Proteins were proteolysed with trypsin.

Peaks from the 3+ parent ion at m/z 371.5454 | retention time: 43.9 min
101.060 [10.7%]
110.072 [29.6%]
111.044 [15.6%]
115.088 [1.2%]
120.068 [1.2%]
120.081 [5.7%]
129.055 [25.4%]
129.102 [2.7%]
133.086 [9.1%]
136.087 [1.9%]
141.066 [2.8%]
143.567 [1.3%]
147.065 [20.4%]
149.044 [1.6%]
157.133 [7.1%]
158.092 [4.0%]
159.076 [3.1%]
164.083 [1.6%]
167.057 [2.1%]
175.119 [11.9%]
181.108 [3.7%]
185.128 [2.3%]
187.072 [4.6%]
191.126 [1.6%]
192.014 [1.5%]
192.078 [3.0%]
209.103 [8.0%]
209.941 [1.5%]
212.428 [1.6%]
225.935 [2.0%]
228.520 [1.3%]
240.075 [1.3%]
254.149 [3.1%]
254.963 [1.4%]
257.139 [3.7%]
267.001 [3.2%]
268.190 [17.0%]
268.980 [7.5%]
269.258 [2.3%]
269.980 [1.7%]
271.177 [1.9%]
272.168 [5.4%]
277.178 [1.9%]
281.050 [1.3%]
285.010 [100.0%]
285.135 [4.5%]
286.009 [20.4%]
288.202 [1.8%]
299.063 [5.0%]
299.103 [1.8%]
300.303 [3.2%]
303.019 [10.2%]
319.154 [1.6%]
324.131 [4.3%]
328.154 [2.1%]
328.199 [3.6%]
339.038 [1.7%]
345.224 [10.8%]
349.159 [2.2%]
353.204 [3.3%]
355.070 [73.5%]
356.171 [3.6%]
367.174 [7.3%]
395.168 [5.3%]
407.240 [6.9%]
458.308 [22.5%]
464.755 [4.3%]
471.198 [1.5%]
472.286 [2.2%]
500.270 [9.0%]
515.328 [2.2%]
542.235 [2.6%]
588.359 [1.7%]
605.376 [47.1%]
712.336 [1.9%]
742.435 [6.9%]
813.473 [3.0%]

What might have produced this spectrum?
IADAHFIGIR (99%)

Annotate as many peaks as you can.
y5 (605.38) | imm(H) (110.07) | y4 (458.31) | y1 (175.12) | y3 (345.22) | y9++ (500.27) | a2 (157.13) | y7++ (407.24) | y6 (742.44) | imm(F) (120.08) | internal ADAH (395.17) | internal DAH (324.13) | y8++ (464.76) | y1-NH3 (158.09) | internal AHF (356.17) | y3-NH3 (328.20) | y7 (813.47) | b2 (185.13) | y2-NH3 (271.18) | y2 (288.20) | internal DAHF (471.20)